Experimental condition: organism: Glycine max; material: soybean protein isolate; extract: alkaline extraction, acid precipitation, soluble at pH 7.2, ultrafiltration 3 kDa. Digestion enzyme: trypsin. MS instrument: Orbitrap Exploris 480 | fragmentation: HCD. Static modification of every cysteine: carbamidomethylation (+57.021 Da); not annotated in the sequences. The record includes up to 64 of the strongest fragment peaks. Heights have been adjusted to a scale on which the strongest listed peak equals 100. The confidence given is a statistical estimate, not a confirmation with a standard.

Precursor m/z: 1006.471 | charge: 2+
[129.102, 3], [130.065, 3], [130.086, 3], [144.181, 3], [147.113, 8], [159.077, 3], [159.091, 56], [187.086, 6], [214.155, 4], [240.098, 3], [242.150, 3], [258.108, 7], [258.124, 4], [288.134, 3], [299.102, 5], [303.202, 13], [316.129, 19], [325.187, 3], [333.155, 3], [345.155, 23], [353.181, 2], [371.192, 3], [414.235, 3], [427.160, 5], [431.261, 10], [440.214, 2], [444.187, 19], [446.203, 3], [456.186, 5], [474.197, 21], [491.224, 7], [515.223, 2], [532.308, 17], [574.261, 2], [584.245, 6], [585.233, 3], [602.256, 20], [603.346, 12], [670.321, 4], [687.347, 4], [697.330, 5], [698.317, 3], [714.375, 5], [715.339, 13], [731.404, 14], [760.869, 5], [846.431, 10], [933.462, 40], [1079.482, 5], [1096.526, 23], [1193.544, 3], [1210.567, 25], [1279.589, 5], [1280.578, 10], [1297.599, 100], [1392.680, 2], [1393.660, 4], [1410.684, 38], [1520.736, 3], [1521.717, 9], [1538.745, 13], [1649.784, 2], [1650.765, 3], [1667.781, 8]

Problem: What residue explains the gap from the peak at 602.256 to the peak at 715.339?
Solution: Spacing 113.083 -> leucine or isoleucine (L/I), residue mass 113.084.

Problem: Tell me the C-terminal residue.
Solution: Lysine, i.e. K.

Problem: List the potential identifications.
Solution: SAWEQISNYSDQATQGVK (0.99)

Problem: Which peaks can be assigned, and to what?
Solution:
  147.113 y1
  303.202 y3
  431.261 y4
  532.308 y5
  603.346 y6
  731.404 y7
  846.431 y8
  933.462 y9
  1096.526 y10
  1210.567 y11
  1297.599 y12
  1410.684 y13
  1538.745 y14
  1667.781 y15
  159.077 b2
  345.155 b3
  474.197 b4
  602.256 b5
  715.339 b6
  1079.482 b9
  129.102 y1-18
  130.086 y1-17
  414.235 y4-17
  714.375 y7-17
  1193.544 y11-17
  1279.589 y12-18
  1280.578 y12-17
  1392.680 y13-18
  1393.660 y13-17
  1520.736 y14-18
  1521.717 y14-17
  760.869 y14-18(2+)
  1649.784 y15-18
  1650.765 y15-17
  456.186 b4-18
  584.245 b5-18
  585.233 b5-17
  697.330 b6-18
  698.317 b6-17
  446.203 a4
  574.261 a5
  687.347 a6
  214.155 QI-28 internal
  240.098 EQ-18 internal
  242.150 QI internal
  258.108 EQ internal
  258.124 AW internal
  288.134 WE-28 internal
  316.129 WE internal
  353.181 EQI-18 internal
  371.192 EQI internal
  444.187 WEQ internal
  515.223 AWEQ internal
  159.091 immonium W

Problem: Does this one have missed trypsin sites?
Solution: Zero missed sites.

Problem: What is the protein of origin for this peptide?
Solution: Seed biotin-containing protein SBP65 (SBP65, Q39846, Glycine max), residues 220 to 237; it is shared, with other genes numbering 1.

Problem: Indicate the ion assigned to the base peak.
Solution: m/z 1297.599 is labelled y12, which refers to the last 12 residues (SNYSDQATQGVK), charge 1+.